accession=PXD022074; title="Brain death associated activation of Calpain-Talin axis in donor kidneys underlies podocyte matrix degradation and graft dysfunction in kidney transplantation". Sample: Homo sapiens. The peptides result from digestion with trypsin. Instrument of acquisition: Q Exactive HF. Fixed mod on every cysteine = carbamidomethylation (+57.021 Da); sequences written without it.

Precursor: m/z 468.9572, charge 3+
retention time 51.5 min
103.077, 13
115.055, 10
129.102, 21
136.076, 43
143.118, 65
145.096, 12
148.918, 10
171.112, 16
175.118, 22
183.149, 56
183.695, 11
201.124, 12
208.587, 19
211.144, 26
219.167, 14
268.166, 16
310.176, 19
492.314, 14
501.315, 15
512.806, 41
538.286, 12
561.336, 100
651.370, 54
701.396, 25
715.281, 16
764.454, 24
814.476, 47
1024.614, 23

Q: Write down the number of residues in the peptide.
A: Residue count: 13.

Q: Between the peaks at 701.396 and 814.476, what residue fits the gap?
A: The gap comes to 113.080. The residue that fits is leucine or isoleucine (L/I), residue mass 113.084.

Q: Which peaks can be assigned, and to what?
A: y1 +R 175.118, y4 +TPK 501.315, y6 +AE 701.396, y7 +L 814.476, y9 +PI 1024.614, y9++ 512.806, y10++ +P 561.336, b2 +GI 171.112, a2 143.118, int(LP-CO) 183.149, int(LP) 211.144, int(PPILA) 492.314

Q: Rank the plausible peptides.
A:
#1 GILPPILAETPKR (prob. 99%)

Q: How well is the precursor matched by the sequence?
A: m/z (calc) = 468.9573; error = -0.2 ppm.

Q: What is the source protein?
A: Mitochondrial 2-oxodicarboxylate carrier (SLC25A21, Q9BQT8), residues 75 to 87.